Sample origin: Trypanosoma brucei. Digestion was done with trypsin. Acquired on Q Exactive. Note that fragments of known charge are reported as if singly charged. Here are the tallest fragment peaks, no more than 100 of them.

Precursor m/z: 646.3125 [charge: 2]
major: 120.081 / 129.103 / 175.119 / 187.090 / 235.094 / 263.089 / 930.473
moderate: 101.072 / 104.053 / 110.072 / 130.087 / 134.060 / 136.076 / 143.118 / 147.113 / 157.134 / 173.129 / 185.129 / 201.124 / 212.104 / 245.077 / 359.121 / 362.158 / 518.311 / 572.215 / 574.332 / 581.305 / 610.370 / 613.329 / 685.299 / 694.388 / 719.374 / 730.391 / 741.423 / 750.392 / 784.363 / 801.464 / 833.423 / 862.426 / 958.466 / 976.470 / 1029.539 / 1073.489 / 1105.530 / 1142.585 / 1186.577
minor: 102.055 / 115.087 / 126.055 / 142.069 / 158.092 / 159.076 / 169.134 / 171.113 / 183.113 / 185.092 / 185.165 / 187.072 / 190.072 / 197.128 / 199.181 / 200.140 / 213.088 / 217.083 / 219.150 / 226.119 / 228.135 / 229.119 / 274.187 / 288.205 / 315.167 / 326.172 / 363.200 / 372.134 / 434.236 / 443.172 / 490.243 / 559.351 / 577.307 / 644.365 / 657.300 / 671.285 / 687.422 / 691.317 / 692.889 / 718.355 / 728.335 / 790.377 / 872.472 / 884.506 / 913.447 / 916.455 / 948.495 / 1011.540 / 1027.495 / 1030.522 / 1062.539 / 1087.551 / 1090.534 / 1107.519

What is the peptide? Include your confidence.
MMVPNC[Carbamidomethyl]AEIVK
Conf.: 99%

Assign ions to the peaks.
102.055 immonium E | 104.053 immonium M | 129.103 y1-H2O | 130.087 y1-NH3 | 147.113 y1 | 235.094 a2 | 245.077 b2-H2O | 263.089 b2 | 362.158 b3 | 372.134 internal PNC[Carbamidomethyl] | 443.172 internal PNC[Carbamidomethyl]A | 559.351 y5 | 572.215 internal PNC[Carbamidomethyl]AE | 685.299 internal PNC[Carbamidomethyl]AEI | 719.374 y6 | 833.423 y7 | 913.447 y8-NH3 | 930.473 y8 | 1011.540 y9-H2O | 1029.539 y9